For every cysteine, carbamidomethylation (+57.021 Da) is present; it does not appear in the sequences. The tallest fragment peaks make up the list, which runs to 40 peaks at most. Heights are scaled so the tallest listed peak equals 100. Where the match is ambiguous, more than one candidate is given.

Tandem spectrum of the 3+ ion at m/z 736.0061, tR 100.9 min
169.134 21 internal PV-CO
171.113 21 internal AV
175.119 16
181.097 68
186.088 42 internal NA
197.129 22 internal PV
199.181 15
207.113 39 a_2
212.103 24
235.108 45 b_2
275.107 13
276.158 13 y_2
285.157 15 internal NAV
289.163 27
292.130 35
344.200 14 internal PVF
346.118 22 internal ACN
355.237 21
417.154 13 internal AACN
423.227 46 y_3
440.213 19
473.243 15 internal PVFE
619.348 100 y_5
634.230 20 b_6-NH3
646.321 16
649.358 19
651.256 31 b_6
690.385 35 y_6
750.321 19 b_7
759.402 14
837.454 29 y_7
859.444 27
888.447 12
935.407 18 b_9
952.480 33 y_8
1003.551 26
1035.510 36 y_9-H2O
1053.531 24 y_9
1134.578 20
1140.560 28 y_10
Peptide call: YAACNAVGQMSTDFAPVFEK
Est. probability: 99%
Modified residues: only the fixed ones; Chemical formula: C97H144N24O31S2; Matched intensity: 65%; Precursor neutral mass: 2204.996 Da

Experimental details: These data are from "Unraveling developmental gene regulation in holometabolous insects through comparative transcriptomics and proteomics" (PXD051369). The sample under study is from Bombyx mori. Recorded for this sample: material: whole animal; time: egg, freshly laid (white); stage: egg. The digest was prepared with trypsin. Data were collected with HCD fragmentation on Orbitrap Exploris 480.